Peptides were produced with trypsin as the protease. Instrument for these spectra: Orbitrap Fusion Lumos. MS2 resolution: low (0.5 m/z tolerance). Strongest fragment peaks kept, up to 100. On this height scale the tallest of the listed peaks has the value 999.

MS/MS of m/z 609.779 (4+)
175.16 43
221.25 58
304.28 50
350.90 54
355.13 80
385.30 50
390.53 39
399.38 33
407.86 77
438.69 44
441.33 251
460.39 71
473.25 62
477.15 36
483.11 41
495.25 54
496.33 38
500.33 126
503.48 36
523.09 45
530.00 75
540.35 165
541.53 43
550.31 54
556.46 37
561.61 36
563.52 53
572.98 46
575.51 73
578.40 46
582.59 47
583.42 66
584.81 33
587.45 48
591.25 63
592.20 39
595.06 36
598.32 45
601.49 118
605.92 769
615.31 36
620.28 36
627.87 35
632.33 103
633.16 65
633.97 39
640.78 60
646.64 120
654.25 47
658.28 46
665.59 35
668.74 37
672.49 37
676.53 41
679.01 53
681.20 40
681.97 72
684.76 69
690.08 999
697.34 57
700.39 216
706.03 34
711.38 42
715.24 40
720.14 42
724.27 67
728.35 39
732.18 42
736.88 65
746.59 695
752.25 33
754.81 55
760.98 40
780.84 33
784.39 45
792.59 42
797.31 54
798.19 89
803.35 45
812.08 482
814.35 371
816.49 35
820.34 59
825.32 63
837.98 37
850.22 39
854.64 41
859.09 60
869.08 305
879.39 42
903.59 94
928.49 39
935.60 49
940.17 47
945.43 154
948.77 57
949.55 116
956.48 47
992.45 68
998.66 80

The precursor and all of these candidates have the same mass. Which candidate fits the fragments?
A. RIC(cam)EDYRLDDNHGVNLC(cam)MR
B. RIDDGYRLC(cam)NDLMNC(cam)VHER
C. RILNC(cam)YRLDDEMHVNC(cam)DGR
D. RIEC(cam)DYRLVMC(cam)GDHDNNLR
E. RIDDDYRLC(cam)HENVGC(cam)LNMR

The answer is B. Matching the b and y ions to the spectrum gives 11 for A, 40 for B, 10 for C, 12 for D and 13 for E.

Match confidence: confident
Annotation:
| m/z | ion |
|---|---|
| 175.16 | y1 |
| 304.28 | y2 |
| 385.30 | b3 |
| 441.33 | y3 |
| 500.33 | b4 |
| 540.35 | y4 |
| 541.53 | y4 M+1 |
| 632.33 | b10^2+ |
| 646.64 | y15^3+ |
| 690.08 | b11^2+ |
| 700.39 | y5 |
| 746.59 | b12^2+ |
| 812.08 | b13^2+ |
| 814.35 | y6 |
| 869.08 | b14^2+ |
| 945.43 | y7 |